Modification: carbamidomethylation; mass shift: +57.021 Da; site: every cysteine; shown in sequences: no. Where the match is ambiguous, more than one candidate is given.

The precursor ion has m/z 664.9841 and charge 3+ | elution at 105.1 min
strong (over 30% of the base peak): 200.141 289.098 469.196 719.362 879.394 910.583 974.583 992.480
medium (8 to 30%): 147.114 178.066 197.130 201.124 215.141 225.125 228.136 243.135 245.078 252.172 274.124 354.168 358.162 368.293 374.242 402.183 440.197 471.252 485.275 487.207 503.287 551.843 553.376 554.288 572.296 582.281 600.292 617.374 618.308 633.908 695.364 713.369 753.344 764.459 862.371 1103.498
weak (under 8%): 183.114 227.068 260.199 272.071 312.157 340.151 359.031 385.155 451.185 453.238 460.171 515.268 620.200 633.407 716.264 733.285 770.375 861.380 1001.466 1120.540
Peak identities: y1 = 147.114 | internal NI-28 = 200.141 | a2 = 215.141 | b2-18 = 225.125 | internal ED-18 = 227.068 | internal NI = 228.136 | b2 = 243.135 | internal ED = 245.078 | y2 = 260.199 | internal LC = 274.124 | internal CQ = 289.098 | internal LED-18 = 340.151 | b3-18 = 354.168 | internal LED = 358.162 | y3 = 374.242 | internal LCQ = 402.183 | y7^2+ = 440.197 | internal TDEN = 460.171 | b4-18 = 469.196 | y4-18 = 485.275 | b4 = 487.207 | y4 = 503.287 | internal ILCQ = 515.268 | a5 = 572.296 | b5-18 = 582.281 | b5 = 600.292 | y5 = 618.308 | b6-18 = 695.364 | y6 = 719.362 | y7-18 = 861.380 | y7-17 = 862.371 | y7 = 879.394 | y8 = 992.480 | b8 = 1001.466 | y9 = 1120.540
Matches:
#1 ELEDILCQLCTDENIK - 99%
Mods: only the fixed ones; Molecular formula: C82H137N21O32S2; Mass error: +6.3 ppm; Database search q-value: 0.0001; Residues whose order the peaks leave open: E1-L2, E3-D4, L6-C7

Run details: Species in the dataset: Ixodes scapularis and Oryctolagus cuniculus. Experimental condition: extract: urea protein extract, trypsin digest. Enzyme: trypsin. Which instrument? Q Exactive HF.